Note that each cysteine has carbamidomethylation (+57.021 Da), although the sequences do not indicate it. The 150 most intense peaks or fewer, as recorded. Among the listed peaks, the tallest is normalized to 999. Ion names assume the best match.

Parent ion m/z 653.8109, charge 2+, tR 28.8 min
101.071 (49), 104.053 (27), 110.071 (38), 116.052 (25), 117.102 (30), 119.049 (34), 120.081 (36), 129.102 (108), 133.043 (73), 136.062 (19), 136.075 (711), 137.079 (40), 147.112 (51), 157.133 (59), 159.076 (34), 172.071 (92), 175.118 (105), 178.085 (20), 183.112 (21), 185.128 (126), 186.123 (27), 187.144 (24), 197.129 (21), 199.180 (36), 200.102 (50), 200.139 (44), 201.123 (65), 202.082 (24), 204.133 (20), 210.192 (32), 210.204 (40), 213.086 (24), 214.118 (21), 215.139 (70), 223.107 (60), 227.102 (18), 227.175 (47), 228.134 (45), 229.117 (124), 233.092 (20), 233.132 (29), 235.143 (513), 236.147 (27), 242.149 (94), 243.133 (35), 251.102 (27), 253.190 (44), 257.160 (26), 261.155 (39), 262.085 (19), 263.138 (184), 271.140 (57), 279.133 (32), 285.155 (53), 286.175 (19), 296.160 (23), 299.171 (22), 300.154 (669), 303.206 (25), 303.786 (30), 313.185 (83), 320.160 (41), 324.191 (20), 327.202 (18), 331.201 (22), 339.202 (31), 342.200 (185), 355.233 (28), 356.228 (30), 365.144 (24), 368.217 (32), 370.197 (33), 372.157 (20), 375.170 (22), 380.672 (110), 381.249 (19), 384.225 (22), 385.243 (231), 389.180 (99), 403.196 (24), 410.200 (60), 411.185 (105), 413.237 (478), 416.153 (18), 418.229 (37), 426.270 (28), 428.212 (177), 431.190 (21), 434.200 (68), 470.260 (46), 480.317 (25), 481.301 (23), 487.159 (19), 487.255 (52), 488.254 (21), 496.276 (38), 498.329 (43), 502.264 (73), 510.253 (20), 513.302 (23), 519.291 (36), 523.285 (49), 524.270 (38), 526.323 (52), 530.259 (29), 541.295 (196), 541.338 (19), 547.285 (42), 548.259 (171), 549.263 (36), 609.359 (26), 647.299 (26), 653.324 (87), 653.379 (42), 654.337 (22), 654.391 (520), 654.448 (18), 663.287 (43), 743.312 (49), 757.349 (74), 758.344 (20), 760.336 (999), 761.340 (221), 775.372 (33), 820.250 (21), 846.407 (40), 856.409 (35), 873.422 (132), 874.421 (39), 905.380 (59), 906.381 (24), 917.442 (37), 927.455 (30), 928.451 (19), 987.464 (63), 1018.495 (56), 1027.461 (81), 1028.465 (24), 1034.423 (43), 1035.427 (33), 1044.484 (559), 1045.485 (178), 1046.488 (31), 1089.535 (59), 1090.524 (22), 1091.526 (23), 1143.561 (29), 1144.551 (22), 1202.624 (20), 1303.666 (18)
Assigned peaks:
ion	m/z
imm(C(cam))	133.043
imm(Y)	136.075
imm(Y)+i	137.079
int(GN)	172.071
y1	175.118
int(NL-28)	200.139
int(PD)	213.086
int(NL)	228.134
a2	235.143
a2+i	236.147
y2-17	257.160
b2	263.138
int(VGN)	271.140
int(GNL)	285.155
b3	320.160
y6-17^2	372.157
y6^2	380.672
int(VGNL)	384.225
y7-18^2	428.212
b4	434.200
int(PDNC)	487.159
a5	519.291
b5-17	530.259
b5	547.285
y4	548.259
y4+i	549.263
y5	663.287
y6-17	743.312
y6	760.336
y6+i	761.340
y8	987.464
y9-17	1027.461
y9-17+i	1028.465
y9	1044.484
y9+i	1045.485
y9+2i	1046.488
y10	1143.561
Peptide: YVGNLPDNCVR (confidence 99%)
PTMs: only the fixed ones | Calculated monoisotopic mass: 1305.6136 Da | Precursor error: -4.8 ppm | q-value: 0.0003 | Order taken from the database: N8-V10

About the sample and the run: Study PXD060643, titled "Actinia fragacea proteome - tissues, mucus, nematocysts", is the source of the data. Organism(s): Actinia fragacea. The sample: extract: SDT buffer protein extract, trypsin digest. Digestion was done with trypsin. The measurements used Q Exactive HF as the mass spectrometer and HCD for fragmentation.